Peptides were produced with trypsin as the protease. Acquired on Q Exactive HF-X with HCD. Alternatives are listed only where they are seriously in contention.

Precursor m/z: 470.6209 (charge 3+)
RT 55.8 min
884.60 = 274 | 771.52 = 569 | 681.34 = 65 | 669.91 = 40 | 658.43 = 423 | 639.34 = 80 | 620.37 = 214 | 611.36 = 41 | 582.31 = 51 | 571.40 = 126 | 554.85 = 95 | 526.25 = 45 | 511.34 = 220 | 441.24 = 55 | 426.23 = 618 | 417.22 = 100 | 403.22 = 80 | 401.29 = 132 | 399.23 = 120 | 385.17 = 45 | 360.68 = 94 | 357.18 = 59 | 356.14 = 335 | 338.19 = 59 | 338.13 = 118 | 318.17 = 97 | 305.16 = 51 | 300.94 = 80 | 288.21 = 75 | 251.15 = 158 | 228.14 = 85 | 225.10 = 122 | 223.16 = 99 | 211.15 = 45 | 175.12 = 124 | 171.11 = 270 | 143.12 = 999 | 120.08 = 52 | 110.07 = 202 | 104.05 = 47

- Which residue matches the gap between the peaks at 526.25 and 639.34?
  With a residue mass of 113.08, leucine or isoleucine (L/I) matches the gap of 113.09.

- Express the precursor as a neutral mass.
  1408.841 Da. Working: subtract the proton mass 1.00728 from the m/z, then multiply by 3.

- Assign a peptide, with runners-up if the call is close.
  1. AVMSHIISGLLIR (near certain)

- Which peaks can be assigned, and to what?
  175.12 -> y1+, 288.21 -> y2+, 401.29 -> y3+, 571.40 -> y5+, 658.43 -> y6+, 771.52 -> y7+, 884.60 -> y8+, 511.34 -> y9++, 554.85 -> y10++, 620.37 -> y11++, 669.91 -> y12++, 171.11 -> b2+, 526.25 -> b5+, 639.34 -> b6+, 143.12 -> a2+, 223.16 -> int. HI-CO, 225.10 -> int. SH, 251.15 -> int. HI, 338.13 -> int. MSH-H2O, 338.19 -> int. SHI, 356.14 -> int. MSH, 104.05 -> imm M, 110.07 -> imm H

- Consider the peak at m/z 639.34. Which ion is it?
  The ion at m/z 639.34 is b6+, corresponding to the first 6 residues (AVMSHI), charge 1+.

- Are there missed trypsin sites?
  None present.

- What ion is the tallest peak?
  The signal at m/z 143.12 corresponds to a2+, namely the first 2 residues (AV), charge 1+, minus CO.